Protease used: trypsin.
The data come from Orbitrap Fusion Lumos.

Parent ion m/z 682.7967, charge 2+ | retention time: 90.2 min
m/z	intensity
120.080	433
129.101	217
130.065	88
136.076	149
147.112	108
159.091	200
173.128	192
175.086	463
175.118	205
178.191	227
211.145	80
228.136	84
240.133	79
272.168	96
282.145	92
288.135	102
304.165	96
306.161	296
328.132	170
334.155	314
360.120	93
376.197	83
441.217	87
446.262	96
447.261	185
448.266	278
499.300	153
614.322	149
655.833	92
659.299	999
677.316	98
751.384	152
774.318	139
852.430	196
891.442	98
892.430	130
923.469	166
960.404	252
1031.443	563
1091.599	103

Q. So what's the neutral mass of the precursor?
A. A neutral mass of 1363.579 Da follows from (m/z − 1.00728) × 2.

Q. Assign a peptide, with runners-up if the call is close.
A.
1. FWAWDPEEER [99%]

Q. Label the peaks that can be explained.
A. 175.118 y1; 304.165 y2; 659.299 y5; 774.318 y6; 960.404 y7; 1031.443 y8; 334.155 b2; 306.161 a2; 120.080 imm(F); 159.091 imm(W)